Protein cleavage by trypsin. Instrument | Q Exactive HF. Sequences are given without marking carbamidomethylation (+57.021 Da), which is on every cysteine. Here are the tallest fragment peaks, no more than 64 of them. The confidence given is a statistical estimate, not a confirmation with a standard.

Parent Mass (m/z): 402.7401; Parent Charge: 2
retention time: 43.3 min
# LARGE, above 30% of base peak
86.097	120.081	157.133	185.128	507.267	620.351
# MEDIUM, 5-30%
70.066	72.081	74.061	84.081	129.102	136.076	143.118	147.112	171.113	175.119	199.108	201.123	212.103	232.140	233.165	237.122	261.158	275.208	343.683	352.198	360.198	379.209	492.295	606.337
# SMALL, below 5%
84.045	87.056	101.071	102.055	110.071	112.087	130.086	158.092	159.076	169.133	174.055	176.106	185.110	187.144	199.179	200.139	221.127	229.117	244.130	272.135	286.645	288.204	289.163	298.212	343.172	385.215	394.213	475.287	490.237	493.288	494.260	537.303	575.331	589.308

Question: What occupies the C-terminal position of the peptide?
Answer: It is arginine (R).

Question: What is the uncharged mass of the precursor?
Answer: 803.466 Da = 2 × (m/z − 1.00728).

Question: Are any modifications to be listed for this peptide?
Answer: No, none to report.

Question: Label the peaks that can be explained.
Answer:
86.10 → imm(L/I)
87.06 → imm(N)
112.09 → imm(R-NH3)
120.08 → imm(F)
157.13 → a2
158.09 → y1-NH3
175.12 → y1
185.13 → b2
233.17 → LF-CO internal
261.16 → LF internal
272.14 → y2-NH3
289.16 → y2
298.21 → b3
343.17 → y3-NH3
360.20 → y3
490.24 → y4-NH3
507.27 → y4
620.35 → y5

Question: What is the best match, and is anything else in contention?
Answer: AILFANR [99%]

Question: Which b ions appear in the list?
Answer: b2 and b3.

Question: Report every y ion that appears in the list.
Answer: y1, y2, y3, y4 and y5.

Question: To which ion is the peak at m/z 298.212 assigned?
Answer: The signal at m/z 298.212 is annotated b3: the first 3 residues (AIL), charge 1+.